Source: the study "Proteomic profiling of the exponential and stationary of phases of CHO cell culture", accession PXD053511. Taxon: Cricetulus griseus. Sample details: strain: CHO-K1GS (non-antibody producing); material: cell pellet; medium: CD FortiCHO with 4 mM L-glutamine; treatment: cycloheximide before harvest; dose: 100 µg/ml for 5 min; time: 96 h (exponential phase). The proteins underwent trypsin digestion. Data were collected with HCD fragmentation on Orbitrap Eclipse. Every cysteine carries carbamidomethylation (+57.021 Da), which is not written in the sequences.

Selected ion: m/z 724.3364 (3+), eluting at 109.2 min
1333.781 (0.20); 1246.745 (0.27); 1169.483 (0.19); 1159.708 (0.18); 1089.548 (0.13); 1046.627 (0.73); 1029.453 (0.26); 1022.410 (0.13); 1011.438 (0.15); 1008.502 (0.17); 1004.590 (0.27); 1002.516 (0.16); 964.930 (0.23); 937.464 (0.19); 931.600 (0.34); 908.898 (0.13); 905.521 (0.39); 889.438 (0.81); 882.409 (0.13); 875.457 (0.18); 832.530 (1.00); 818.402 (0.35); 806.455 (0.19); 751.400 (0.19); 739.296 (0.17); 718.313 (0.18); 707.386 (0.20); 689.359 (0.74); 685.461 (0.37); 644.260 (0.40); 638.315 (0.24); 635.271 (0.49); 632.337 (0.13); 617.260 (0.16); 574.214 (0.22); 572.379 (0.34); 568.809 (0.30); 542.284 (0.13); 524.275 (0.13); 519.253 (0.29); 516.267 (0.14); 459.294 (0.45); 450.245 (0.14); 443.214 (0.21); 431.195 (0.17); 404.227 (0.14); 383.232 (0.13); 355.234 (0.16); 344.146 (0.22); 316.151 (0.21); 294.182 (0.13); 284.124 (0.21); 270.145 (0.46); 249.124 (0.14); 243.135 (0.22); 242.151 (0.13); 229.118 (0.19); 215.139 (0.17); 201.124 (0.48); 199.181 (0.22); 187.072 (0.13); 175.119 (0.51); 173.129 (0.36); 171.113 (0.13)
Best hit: EFEDAFPADFIAEGIDQTR
ID confidence: 99%
Monoisotopic mass: 2169.9855 Da; Explained intensity: 26%; Bonds covered: 10 of 18; Protein match: Isoleucine--tRNA ligase, cytoplasmic (Iars1, G3HP24); Protein positions: 547-565; Precursor neutral mass: 2169.987 Da; Residues the ladder does not order: E1-F6, P7-D9, Q17-T18
Marked peaks:
y1+	175.119
y3+	404.227
y4+	519.253
y5+	632.337
y6+	689.359
y7+	818.402
y8+	889.438
y9+	1002.516
b6+	739.296
b9+	1022.410
b10+	1169.483
b5-H2O+	574.214
a2+	249.124
int. PAD	284.124
int. DAFP	431.195